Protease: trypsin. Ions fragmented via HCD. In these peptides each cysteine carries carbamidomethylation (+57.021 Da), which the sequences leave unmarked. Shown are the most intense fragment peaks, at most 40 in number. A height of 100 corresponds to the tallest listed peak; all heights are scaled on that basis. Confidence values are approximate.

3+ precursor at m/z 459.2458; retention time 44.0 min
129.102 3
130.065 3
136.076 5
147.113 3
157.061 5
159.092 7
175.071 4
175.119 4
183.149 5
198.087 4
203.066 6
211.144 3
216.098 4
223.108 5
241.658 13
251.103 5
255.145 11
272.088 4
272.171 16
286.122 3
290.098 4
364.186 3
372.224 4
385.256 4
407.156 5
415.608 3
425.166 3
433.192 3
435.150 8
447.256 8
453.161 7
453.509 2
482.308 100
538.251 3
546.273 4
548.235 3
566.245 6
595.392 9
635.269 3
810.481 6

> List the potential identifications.
SDSYISQLPLPR [firm]

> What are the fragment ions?
m/z 136.08: imm Y
m/z 175.07: a2
m/z 175.12: y1
m/z 183.15: int LP-CO
m/z 198.09: int SQ-H2O
m/z 203.07: b2
m/z 211.14: int LP
m/z 216.10: int SQ
m/z 223.11: int SY-CO
m/z 241.66: y4++
m/z 251.10: int SY
m/z 255.15: y2-NH3
m/z 272.09: b3-H2O
m/z 272.17: y2
m/z 290.10: b3
m/z 364.19: int SYI
m/z 385.26: y3
m/z 425.17: a4
m/z 435.15: b4-H2O
m/z 453.16: b4
m/z 482.31: y4
m/z 538.25: a5
m/z 548.24: b5-H2O
m/z 566.25: b5
m/z 595.39: y5
m/z 635.27: b6-H2O
m/z 810.48: y7

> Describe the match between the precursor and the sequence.
Taking 459.2454 as the calculated m/z, the error equals +0.9 ppm.

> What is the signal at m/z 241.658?
Peak at m/z 241.658, assigned y4++: the last 4 residues (PLPR), charge 2+.